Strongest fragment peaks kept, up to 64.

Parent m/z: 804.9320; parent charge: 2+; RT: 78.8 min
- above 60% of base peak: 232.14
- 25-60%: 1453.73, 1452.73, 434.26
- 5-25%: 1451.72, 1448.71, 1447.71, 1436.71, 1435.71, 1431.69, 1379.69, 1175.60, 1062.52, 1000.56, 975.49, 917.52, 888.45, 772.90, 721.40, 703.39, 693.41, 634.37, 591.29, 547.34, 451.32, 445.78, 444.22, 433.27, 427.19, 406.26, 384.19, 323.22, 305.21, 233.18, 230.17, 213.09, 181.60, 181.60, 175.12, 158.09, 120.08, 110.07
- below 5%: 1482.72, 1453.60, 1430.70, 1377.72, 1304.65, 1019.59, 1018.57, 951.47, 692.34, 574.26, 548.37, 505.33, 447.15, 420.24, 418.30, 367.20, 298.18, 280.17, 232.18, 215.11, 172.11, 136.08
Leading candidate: [TMTpro]-ELSSPVTFPDGR - 0.99
PTMs: a TMTpro tag on the N-terminus
Matched intensity: 51%
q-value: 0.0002
Neutral mass: 1607.849 Da
Order not fixed by the main ion series: P5-V6, P9-D10
Peak labels: 120.08 is F immonium, 158.09 is y1-NH3, 175.12 is y1, 213.09 is internal PD, 215.11 is y2-NH3, 232.14 is y2, 280.17 is internal PVT-H2O, 298.18 is internal PVT, 305.21 is tag ion, 406.26 is a1, 427.19 is y4-NH3, 434.26 is b1, 444.22 is y4, 547.34 is b2, 574.26 is y5-NH3, 591.29 is y5, 634.37 is b3, 692.34 is y6, 693.41 is a4, 703.39 is b4-H2O, 721.40 is b4, 888.45 is y8, 917.52 is b6, 975.49 is y9, 1000.56 is b7-H2O, 1018.57 is b7, 1062.52 is y10, 1175.60 is y11, 1377.72 is b10

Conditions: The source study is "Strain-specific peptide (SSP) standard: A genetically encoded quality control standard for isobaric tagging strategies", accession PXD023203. Sample origin: Mus musculus. Experimental condition: material: liver; mixed channels: liver from 8 mouse strains (129S1/SvImJ, A/J, C57BL/6J, CAST/EiJ, NOD/ShiLtJ, NZO/HlLtJ, PWK/PhJ, WSB/EiJ). Proteins were digested with trypsin. MS/MS on Orbitrap Eclipse, fragmentation by HCD.